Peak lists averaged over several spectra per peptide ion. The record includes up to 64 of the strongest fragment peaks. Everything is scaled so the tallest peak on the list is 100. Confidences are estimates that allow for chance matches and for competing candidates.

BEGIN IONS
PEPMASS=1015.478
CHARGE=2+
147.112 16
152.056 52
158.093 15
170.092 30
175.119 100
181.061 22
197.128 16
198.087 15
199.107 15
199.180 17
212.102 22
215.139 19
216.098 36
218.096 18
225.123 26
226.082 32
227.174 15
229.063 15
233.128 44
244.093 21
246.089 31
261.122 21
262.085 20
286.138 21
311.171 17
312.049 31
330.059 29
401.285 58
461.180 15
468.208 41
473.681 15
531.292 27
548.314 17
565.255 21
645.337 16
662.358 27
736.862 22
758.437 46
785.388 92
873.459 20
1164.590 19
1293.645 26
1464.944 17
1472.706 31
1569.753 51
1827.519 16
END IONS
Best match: NMNTPPGSTQEN[Deamidated]EIDLLR - good, 90%
Chemical formula: C83H136N24O33S; Theoretical neutral mass: 2028.9422 Da; Share of listed intensity explained: 40%; Species: Escherichia coli; Order not shown by the fragments: N1-M2, N3-T4, P6-E11, E13-D15
Peak assignments: 175.119 = y(1), 785.388 = y(14)^2, 401.285 = y(3), 1569.753 = y(14), 758.437 = y(6), 246.089 = b(2), 1472.706 = y(13), 736.862 = y(13)^2, 873.459 = y(7), 218.096 = a(2), 229.063 = b(2)-17, 461.180 = b(4), 158.093 = y(1)-17

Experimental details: Source species: Escherichia coli. Tandem mass spectra were obtained by HCD.